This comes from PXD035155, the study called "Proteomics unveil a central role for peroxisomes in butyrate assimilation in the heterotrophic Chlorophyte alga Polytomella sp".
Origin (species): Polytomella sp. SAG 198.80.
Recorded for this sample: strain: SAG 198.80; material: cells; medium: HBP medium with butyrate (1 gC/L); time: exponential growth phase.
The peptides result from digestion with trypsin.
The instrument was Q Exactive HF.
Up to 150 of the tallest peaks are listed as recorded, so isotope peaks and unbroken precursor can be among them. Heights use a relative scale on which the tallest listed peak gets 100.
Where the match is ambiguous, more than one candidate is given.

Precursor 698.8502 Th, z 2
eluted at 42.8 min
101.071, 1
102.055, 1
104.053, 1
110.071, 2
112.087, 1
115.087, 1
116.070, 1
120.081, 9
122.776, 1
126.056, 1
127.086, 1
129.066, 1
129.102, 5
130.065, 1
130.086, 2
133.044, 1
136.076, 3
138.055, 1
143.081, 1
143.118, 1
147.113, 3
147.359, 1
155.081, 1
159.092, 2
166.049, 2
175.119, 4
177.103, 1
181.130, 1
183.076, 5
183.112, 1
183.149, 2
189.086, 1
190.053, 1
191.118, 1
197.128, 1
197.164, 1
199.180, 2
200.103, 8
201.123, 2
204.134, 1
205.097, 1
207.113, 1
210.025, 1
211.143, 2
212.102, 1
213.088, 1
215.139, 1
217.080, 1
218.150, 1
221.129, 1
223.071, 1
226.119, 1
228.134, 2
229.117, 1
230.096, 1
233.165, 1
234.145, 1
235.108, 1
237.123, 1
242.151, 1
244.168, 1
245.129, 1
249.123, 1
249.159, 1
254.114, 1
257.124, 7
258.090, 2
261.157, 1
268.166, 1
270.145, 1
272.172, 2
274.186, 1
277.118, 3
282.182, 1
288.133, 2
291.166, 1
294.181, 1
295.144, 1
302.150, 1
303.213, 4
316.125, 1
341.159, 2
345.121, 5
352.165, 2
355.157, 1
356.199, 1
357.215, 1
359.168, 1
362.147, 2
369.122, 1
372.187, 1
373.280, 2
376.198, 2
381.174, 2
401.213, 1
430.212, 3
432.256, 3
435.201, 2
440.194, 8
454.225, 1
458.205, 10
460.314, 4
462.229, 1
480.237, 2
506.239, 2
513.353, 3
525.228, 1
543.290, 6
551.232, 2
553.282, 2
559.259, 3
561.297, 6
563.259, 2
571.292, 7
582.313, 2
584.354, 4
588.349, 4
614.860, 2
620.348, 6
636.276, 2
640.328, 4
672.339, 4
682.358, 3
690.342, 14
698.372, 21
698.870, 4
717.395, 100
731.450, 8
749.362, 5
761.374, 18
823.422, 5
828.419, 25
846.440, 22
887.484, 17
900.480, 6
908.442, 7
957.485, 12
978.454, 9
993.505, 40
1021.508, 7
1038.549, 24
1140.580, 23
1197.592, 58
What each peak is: imm Q at 101.071, imm E at 102.055, imm F at 120.081, y1-H2O at 129.102, y1-NH3 at 130.086, imm C(cam) at 133.044, y1 at 147.113, internal-GF-CO at 177.103, b2-NH3 at 183.076, internal-SL-H2O at 183.112, b2 at 200.103, internal-SL at 201.123, internal-GF at 205.097, internal-PC(cam)-CO at 230.096, internal-FE-CO at 249.123, b3 at 257.124, internal-PC(cam) at 258.090, internal-FE at 277.118, internal-FF at 295.144, internal-PC(cam)S at 345.121, internal-GFF at 352.165, y3 at 373.280, internal-PC(cam)SL at 458.205, y4 at 460.314, internal-PC(cam)SLL at 571.292, y5 at 620.348, p-NH3^2+ at 690.342, y6 at 717.395, y7 at 846.440, y8 at 993.505, y9 at 1140.580, y10 at 1197.592
Interpretation: AQGFFEPC(cam)SLLK
Match probability: 99%
Modified residues: carbamidomethylation on C8; Formula: C64H97N15O18S; Calculated mass: 1395.6857 Da; Error: +0.1 ppm; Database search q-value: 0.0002; Stretches of unproven order: A1-Q2